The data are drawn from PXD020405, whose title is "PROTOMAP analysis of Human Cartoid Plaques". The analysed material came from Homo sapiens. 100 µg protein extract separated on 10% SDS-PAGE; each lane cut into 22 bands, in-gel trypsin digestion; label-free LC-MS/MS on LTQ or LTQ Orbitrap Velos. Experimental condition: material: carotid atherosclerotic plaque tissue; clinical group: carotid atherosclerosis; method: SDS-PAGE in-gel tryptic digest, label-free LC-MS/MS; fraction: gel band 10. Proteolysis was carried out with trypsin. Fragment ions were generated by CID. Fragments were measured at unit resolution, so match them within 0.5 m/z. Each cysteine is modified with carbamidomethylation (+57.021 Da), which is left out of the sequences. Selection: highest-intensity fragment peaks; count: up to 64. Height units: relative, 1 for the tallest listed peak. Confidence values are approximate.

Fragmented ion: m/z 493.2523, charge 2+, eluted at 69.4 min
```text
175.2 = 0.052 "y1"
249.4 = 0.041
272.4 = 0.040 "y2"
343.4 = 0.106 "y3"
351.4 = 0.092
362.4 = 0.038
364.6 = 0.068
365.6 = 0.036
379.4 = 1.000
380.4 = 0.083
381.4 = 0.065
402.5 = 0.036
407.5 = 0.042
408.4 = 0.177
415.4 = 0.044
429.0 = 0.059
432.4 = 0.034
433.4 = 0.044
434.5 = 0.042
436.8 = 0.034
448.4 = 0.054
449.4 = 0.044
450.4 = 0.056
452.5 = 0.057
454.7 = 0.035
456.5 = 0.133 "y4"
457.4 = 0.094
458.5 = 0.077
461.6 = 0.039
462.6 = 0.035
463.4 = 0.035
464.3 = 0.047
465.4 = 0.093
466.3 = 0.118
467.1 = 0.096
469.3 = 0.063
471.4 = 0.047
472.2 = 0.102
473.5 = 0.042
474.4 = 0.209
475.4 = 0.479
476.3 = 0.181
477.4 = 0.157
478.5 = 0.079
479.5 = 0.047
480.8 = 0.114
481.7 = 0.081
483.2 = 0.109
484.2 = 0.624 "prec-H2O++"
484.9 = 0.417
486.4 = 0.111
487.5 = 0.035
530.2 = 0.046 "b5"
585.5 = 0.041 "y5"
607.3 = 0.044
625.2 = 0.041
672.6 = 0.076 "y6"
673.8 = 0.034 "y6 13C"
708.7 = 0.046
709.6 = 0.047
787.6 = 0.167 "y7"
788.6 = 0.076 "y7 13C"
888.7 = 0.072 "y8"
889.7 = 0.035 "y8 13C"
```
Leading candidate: PTDSELAPR [0.95]
Chemical formula: C41H68N12O16; Mass error: +2.5 ppm; Protein's organism: Homo sapiens; Precursor neutral mass: 984.490 Da; Peptide ends: one end was not made by the enzyme; Order not fixed by the main ion series: none